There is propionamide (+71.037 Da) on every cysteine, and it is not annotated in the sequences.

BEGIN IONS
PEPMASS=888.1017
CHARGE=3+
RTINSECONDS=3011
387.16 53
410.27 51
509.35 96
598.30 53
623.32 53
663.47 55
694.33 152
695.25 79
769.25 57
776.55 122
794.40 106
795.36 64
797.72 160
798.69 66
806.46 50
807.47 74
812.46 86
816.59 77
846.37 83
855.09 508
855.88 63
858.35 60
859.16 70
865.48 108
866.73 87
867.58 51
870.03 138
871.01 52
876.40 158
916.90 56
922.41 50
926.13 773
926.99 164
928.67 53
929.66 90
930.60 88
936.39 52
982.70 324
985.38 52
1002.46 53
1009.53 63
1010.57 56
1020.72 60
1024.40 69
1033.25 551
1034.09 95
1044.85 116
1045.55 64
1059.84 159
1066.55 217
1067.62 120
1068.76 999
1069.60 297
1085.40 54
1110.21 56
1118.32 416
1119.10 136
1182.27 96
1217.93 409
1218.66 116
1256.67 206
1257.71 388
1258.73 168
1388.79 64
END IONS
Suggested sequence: EVAQVATIAAN[Deamidated]GDNKIGSDIAEAM[Oxidation]EK
Estimated confidence: probable, 95%
Theoretical neutral mass: 2661.2803 Da | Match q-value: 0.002 | Measured neutral mass: 2661.283 Da | Order not fixed by the main ion series: E1-V2, G12-I16, A23-K26
What each peak is: 623.32: y5, 694.33: y6 +A, 807.47: y7 +I, 922.41: y8 +D, 1009.53: y9 +S, 1066.55: y10 +G, 797.72: y15²⁺, 855.09: y16²⁺ +N[Deamidated], 926.13: y18²⁺ +AA, 982.70: y19²⁺ +I, 1033.25: y20²⁺ +T, 1068.76: y21²⁺ +A, 1118.32: y22²⁺ +V, 1182.27: y23²⁺ +Q, 1217.93: y24²⁺ +A, 598.30: b6, 812.46: b8 +TI, 928.67: b19²⁺, 1020.72: b21²⁺ +IA, 1085.40: b22²⁺ +E, 410.27: b4-H2O, 509.35: b5-H2O, 794.40: b8-H2O, 865.48: b9-H2O, 846.37: y16-NH3²⁺ or y16-H2O²⁺, 695.25: y6 M+1, 1067.62: y10 M+1

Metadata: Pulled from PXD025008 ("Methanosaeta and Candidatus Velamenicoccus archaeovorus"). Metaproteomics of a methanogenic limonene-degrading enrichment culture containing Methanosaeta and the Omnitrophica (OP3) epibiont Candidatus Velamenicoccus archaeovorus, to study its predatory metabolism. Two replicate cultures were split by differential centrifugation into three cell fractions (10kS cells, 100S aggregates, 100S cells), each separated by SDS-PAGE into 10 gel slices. Experimental condition: run type: fraction series; organism: Methanosaeta and Candidatus Velamenicoccus archaeovorus (enrichment culture); material: cells; medium: methanogenic medium with limonene as carbon source; extract: 10 000 S pellet (10kS cells); fraction: gel slice 04. The digestion used trypsin. The measurements used LTQ Orbitrap Velos as the mass spectrometer and CID for fragmentation. Fragment m/z values are accurate only to about 0.5.